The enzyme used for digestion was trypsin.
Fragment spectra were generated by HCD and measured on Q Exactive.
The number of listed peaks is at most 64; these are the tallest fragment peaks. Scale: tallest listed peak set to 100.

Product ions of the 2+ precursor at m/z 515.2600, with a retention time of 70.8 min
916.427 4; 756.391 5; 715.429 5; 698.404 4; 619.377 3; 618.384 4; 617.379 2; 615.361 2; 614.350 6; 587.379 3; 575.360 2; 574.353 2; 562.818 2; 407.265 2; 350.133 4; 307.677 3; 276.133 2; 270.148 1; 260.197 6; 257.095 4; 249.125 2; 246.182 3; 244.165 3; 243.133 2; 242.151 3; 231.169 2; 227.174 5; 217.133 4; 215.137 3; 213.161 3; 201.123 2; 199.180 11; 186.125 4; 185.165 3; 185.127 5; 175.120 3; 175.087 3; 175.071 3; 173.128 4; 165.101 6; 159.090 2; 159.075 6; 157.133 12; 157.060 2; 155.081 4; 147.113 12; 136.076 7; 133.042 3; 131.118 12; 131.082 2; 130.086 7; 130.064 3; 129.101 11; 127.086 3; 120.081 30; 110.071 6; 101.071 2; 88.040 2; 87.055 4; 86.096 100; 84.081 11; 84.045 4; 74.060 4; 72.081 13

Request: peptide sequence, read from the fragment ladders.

From precursor m/z 515.2600 and charge 2+, the neutral mass comes to 1028.505 Da.

Here is the y series, read from the C-terminus and starting from water plus a proton (19.018):
y1 147.113: +128.095 = K
y2 260.197: +113.084 = L/I
y3 407.265: +147.068 = F
y ion 756.391: +349.126 = maybe W + Y; order not shown
y ion 916.427: +160.036 = C(+57.02)
Going from the last y ion to the whole peptide (MH+): 113.09 = L/I

These steps get as far as LC[Carbamidomethyl]<349.126>FLK, leaving the gaps open. L is written for L/I.

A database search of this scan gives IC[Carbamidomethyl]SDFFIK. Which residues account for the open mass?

The gap of 349.126 is SDF, calculated 349.127.
Whole peptide: calculated 1028.500 Da, measured 1028.505.

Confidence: fairly high
What each peak is: 147.11 (y1) | 260.20 (y2) | 407.27 (y3) | 756.39 (y6) | 916.43 (y7) | 129.10 (y1-H2O) | 130.09 (y1-NH3) | 350.13 (internal SDF) | 84.08 (Imm-K-NH3) | 86.10 (Imm-L/I) | 88.04 (Imm-D) | 120.08 (Imm-F) | 133.04 (Imm-C(cam))